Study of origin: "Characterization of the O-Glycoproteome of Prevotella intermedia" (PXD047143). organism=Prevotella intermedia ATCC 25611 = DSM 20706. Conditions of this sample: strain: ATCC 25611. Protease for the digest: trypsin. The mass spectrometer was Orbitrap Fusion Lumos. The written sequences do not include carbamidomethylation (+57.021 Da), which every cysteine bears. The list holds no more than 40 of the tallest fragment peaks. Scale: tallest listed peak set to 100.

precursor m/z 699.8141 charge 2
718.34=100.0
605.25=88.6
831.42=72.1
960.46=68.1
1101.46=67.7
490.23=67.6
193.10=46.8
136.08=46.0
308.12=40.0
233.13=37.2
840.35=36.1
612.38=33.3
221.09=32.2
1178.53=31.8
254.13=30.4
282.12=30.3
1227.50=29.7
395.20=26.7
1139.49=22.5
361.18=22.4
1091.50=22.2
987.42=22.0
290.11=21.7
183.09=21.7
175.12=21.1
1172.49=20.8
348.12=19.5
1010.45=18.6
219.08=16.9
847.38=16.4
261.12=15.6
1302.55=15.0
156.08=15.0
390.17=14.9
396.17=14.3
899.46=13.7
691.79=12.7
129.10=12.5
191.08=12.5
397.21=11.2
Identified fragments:
175.12 y1
361.18 y3
490.23 y4
605.25 y5
718.34 y6
831.42 y7
960.46 y8
1091.50 y9
1178.53 y10
221.09 b2
308.12 b3
290.11 b3-18
193.10 a2
191.08 int. SM-28
219.08 int. SM
348.12 int. SME
136.08 Imm-Y
ID: GYSMEIIN[Deamidated]EGER, 99%
Explained intensity: 58% | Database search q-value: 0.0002 | Order taken from the database: G1-Y2, G10-E11